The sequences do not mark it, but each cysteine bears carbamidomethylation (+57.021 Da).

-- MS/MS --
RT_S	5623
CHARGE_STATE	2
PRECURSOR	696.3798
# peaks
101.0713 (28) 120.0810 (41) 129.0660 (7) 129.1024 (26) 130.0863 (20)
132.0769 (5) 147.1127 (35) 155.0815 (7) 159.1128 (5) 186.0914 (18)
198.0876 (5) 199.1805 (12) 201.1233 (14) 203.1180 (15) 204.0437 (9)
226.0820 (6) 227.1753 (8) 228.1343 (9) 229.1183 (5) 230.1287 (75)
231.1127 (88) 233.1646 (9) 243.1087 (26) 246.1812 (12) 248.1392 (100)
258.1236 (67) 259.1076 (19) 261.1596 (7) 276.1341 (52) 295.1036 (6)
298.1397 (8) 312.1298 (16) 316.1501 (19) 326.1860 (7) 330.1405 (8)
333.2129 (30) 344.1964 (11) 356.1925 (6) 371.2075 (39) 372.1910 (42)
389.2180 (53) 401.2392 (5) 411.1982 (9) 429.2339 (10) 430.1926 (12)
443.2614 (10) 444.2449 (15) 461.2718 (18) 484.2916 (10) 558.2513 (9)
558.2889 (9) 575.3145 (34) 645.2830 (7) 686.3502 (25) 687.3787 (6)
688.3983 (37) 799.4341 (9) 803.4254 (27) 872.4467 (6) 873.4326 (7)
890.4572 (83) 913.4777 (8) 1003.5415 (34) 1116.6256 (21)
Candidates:
1. QFLLSDINQSVK: 99%
Formula: C62H102N16O20; Monoisotopic mass: 1390.7456 Da; Intensity explained: 79%; Cleavages seen: 10 of 11; Protein match: Phenylalanine--tRNA ligase, mitochondrial (Fars2, Q99M01); Protein's organism: Mus musculus; Measured neutral mass: 1390.745 Da; Order taken from the database: Q1-F2
Peak annotations: 248.1392 a2, 890.4572 y8, 258.1236 b2-H2O, 389.2180 b3, 276.1341 b2, 372.1910 b3-NH3, 120.0810 imm. F, 371.2075 b3-H2O, 688.3983 y6, 147.1127 y1, 1003.5415 y9, 575.3145 y5, 333.2129 y3, 101.0713 a1, 803.4254 y7, 243.1087 int NQ, 129.1024 y1-H2O, 686.3502 b6-H2O, 1116.6256 y10, 130.0863 y1-NH3, 316.1501 int LSD, 259.1076 b2-NH3, 461.2718 y4, 312.1298 int NQS-H2O, 444.2449 y4-NH3, 201.1233 int LS, 199.1805 int LL-CO, 430.1926 int SDIN, 246.1812 y2, 484.2916 b4-H2O, 443.2614 y4-H2O, 429.2339 int LLSD, 228.1343 int IN, 233.1646 int FL-CO, 799.4341 b7-H2O, 558.2889 y5-NH3, 913.4777 b8-H2O, 227.1753 int LL, 330.1405 int NQS, 298.1397 int LSD-H2O, 261.1596 int FL, 873.4326 y8-NH3, 872.4467 y8-H2O, 687.3787 precursor-H2O 2+, 356.1925 int INQ, 229.1183 int DI

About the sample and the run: The analysed material came from Mus musculus. The sample: fraction: SAX fraction pH 11. For digestion, trypsin was used. Fragmentation used: HCD.